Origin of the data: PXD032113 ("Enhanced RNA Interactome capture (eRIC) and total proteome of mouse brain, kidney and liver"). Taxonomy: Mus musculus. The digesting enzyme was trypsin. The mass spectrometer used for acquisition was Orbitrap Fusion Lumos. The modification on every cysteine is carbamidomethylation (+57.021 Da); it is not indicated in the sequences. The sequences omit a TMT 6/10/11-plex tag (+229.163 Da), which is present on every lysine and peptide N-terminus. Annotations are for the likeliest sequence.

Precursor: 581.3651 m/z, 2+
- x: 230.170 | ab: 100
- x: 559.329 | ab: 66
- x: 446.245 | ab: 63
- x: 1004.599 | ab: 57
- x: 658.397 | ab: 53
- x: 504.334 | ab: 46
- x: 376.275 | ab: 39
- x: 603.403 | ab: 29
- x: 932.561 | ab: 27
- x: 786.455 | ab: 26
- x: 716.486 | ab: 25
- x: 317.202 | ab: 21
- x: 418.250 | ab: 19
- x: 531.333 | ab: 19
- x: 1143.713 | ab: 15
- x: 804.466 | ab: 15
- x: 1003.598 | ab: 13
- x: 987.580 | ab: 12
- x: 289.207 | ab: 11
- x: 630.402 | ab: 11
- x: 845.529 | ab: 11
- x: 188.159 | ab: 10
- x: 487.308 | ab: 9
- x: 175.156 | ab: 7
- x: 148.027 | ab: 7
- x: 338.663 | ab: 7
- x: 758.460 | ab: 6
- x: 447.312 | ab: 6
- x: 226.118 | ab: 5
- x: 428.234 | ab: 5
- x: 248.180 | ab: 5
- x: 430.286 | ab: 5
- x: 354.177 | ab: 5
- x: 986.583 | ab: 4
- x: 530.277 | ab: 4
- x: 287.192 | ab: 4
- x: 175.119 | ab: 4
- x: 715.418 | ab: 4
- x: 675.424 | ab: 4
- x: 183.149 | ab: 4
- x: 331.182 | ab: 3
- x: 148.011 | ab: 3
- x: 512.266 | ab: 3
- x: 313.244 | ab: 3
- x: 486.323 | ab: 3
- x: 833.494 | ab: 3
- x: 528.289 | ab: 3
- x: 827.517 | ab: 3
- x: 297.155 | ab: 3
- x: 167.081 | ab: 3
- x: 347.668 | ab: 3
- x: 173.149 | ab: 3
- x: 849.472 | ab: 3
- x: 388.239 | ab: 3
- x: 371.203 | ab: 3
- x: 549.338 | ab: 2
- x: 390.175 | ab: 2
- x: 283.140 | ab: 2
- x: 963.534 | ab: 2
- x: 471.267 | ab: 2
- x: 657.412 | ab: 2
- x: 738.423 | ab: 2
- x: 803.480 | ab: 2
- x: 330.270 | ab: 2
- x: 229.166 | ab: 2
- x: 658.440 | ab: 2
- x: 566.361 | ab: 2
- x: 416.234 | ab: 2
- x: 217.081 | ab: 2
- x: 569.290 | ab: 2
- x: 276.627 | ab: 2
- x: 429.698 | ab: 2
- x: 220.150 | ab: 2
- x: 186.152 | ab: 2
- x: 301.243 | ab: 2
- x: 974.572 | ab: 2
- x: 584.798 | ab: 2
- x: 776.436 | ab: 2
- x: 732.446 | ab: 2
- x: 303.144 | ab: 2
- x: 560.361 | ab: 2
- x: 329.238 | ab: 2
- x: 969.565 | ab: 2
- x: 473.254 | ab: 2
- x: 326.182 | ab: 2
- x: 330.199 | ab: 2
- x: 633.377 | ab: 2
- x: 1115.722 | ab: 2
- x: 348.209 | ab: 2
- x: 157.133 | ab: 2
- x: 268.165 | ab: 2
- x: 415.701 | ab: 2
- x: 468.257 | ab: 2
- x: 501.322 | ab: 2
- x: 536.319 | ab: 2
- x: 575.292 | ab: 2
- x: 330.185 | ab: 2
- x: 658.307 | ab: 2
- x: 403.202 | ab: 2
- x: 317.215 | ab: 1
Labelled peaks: y1 +K at 376.275, y2 +A at 447.312, y3 +G at 504.334, y5 +DI at 732.446, y6 +L at 845.529, b1 +S at 317.202, b2 +L at 430.286, b4 +DI at 658.397, b5 +G at 715.418, b6 +A at 786.455, y3-H2O at 486.323, y3-NH3 at 487.308, y6-H2O at 827.517, a1 at 289.207, a4 at 630.402, a6 at 758.460, intact tag at 230.170
Call: SLDIGAK
Est. probability: 80%